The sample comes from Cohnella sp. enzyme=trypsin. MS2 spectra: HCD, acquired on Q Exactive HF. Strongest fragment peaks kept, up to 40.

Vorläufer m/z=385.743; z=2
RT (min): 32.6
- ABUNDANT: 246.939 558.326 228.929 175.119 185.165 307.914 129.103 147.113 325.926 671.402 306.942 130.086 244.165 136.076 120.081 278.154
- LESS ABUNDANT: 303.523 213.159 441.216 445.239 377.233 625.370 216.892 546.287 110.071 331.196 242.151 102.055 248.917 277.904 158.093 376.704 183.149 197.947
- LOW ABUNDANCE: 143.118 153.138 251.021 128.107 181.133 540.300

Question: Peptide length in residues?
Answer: The peptide has 7 residues.

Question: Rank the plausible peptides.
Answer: VLINSPK
Estimated confidence: 99%

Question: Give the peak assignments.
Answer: 129.103 y1-H2O, 130.086 y1-NH3, 147.113 y1, 185.165 a2, 213.159 b2, 244.165 y2, 331.196 y3, 377.233 precursor-NH3^2+, 445.239 y4, 558.326 y5, 671.402 y6

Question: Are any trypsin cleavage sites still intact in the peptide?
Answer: Zero missed sites.

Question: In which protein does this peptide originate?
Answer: 2,3-bisphosphoglycerate-independent phosphoglycerate mutase (gpmI, A0ABT6TPW0, Cohnella hashimotonis), residues 359 to 365.